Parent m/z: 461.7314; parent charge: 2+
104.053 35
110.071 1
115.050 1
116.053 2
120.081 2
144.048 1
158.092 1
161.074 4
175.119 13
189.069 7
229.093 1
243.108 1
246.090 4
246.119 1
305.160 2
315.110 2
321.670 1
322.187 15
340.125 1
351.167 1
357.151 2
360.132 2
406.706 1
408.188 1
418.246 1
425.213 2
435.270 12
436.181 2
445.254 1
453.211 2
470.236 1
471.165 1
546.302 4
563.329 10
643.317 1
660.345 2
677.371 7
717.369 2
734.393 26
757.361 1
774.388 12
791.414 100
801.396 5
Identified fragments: y1 = 175.12, y2 = 322.19, y3 = 435.27, y4 = 563.33, y5 = 677.37, y6 = 734.39, y7 = 791.41, b2 = 189.07, b3 = 246.09, b4 = 360.13, y1-NH3 = 158.09, y2-NH3 = 305.16, y3-NH3 = 418.25, y4-NH3 = 546.30, y5-NH3 = 660.35, y6-NH3 = 717.37, y7-NH3 = 774.39, b5-NH3 = 471.17, a2 = 161.07, internal-GG = 115.05, internal-GGN = 229.09, internal-NQ = 243.11, internal-GGNQ = 357.15, imm. M = 104.05, imm. F = 120.08
Candidate: MGGNQLFR 0.99
Chemical formula: C39H63N13O11S | Precursor error: -0.9 ppm | Cleavages seen: 7 of 7 | Measured neutral mass: 921.448 Da | Residues the ladder does not order: none

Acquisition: Digested with trypsin. The mass spectrometer used for acquisition was Orbitrap Fusion Lumos.